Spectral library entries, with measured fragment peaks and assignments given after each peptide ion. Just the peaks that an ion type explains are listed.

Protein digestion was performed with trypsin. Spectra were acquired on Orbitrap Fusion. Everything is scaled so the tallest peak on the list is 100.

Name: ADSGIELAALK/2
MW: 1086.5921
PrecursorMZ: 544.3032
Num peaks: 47
129.102 11 y1-H2O
130.086 6 y1-NH3
143.117 3 internal GI-CO
145.060 4 internal SG
147.112 13 y1
159.076 23 a2
171.113 2 internal GI
175.071 3 internal DS-CO
187.071 41 b2
203.066 3 internal DS
215.139 4 internal IE-CO
240.134 6 internal SGI-H2O
242.186 2 y2-H2O
243.133 7 internal IE
256.092 3 b3-H2O
258.145 7 internal SGI
260.197 12 y2
274.103 8 b3
296.162 2 internal ELA-H2O
300.155 2 internal GIE
313.114 28 b4-H2O
314.173 3 internal ELA
331.125 9 b4
331.234 15 y3
379.245 6 y7++
385.209 7 internal ELAA
387.187 3 internal SGIE
402.271 19 y4
416.214 11 a5
426.201 5 b5-H2O
442.266 16 y9-H2O++
444.210 5 b5
451.270 4 y9++
451.774 5 y9++ M+1
499.780 4 y10-H2O++
500.276 6 y10-NH3++
515.355 27 y5
535.297 6 precursor-H2O++
626.387 8 y6-H2O
644.398 100 y6
686.337 2 b7
757.482 20 y7
814.502 37 y8
883.525 3 y9-H2O
901.533 47 y9
998.552 2 y10-H2O
1016.561 8 y10
Confidence: 99%

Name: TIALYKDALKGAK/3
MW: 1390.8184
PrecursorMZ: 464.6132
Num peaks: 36
129.102 15 y1-H2O
130.086 3 y1-NH3
136.075 9 Imm-Y
147.113 4 y1
157.133 10 internal IA-CO
185.128 5 internal IA
187.144 80 a2
197.128 1 b2-H2O
215.139 14 b2
218.149 1 y2
275.171 7 y3
286.176 4 b3
292.165 5 internal YK
294.197 1 y6++
348.192 1 internal ALY
393.236 4 y11+++
403.266 3 y4
407.192 1 internal YKD
407.248 1 y8-NH3++
415.758 5 y8++
428.252 1 internal KDAL
430.930 1 y12+++
458.610 1 precursor-H2O+++
497.290 24 y9++
516.350 2 y5
544.828 1 y10-H2O++
553.832 14 y10++
580.345 8 y11-H2O++
587.387 5 y6
589.351 100 y11++
645.892 6 y12++
684.404 3 y7-H2O
702.414 18 y7
812.493 1 y8-H2O
830.508 12 y8
993.569 11 y9
Confidence: 99%